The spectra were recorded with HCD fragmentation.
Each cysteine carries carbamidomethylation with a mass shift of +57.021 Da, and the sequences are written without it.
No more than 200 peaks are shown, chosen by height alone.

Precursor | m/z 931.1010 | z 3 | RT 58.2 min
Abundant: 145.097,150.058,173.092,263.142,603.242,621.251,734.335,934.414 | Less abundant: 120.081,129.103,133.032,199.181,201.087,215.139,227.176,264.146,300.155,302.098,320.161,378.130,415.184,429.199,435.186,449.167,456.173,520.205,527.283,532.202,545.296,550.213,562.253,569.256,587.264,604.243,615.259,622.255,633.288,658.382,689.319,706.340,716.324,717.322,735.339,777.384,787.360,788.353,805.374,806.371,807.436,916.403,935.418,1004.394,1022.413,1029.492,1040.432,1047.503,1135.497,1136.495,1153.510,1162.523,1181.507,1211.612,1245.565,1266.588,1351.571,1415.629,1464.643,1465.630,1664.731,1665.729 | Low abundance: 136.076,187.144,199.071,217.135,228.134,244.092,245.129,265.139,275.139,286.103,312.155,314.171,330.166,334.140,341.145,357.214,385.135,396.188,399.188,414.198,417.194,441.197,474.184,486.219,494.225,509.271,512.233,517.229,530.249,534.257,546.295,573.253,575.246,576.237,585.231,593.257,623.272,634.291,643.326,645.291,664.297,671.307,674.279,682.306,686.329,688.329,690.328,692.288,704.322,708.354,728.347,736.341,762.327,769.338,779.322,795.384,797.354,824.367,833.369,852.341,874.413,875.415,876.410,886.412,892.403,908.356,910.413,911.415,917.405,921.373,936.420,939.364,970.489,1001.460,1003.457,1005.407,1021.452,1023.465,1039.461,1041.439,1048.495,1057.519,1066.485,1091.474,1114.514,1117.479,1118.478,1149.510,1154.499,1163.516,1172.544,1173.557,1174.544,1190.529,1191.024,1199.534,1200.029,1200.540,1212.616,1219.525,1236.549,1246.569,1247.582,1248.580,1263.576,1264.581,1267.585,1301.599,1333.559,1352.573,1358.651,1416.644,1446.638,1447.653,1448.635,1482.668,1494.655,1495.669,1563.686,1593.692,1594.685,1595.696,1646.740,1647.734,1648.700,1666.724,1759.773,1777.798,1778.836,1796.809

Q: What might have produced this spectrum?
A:
  TAFDDAIAELDTLNEDSYKDSTLIM, probability 0.99

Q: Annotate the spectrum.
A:
mz,ion
263.142,y2+
150.058,y1+
734.335,b7+
603.242,b6-H2O+
621.251,b6+
173.092,b2+
145.097,a2+
934.414,b9+
716.324,b7-H2O+
120.081,Imm-F
449.167,internal-AFDD
805.374,b8+
532.202,b5-H2O+
378.130,internal-FDD
735.339,b7+ isotope
787.360,b8-H2O+
435.186,b4+
550.213,b5+
622.255,b6+ isotope
199.181,internal-LI-CO
935.418,b9+ isotope
916.403,b9-H2O+
1047.503,b10+
706.340,a7+
264.146,y2+ isotope
604.243,b6-H2O+ isotope
717.322,b7-H2O+ isotope
1162.523,b11+
227.176,internal-LI
201.087,internal-AE
1245.565,b12-H2O+
320.161,b3+
415.184,internal-DDAI
302.098,internal-DDA
1415.629,y12+
807.436,y7+
1029.492,y18++
429.199,internal-AELD
300.155,internal-DAI
215.139,internal-TL
806.371,b8+ isotope
917.405,b9-H2O+ isotope
1263.576,b12+
1172.544,y10+
136.076,Imm-Y
244.092,internal-NE
187.144,internal-TL-CO
314.171,internal-IAE
1264.581,b12+ isotope
1114.514,b20++
1416.644,y12+ isotope
1057.519,y9+
312.155,internal-LDT-H2O
334.140,internal-AFD
330.166,internal-LDT
1246.569,b12-H2O+ isotope
936.420,b9+ 2nd isotope
1199.534,b22-H2O++
1301.599,y11+
1248.580,b12-H2O+ 3rd isotope
494.225,internal-DSYK
1200.029,b22-H2O++ isotope
1173.557,y10+ isotope
228.134,internal-LN
1149.510,b21-NH3++
1358.651,b13-H2O+
970.489,y8+
1200.540,b22-H2O++ 2nd isotope
736.341,b7+ 2nd isotope
593.257,a6+
1247.582,b12-H2O+ 2nd isotope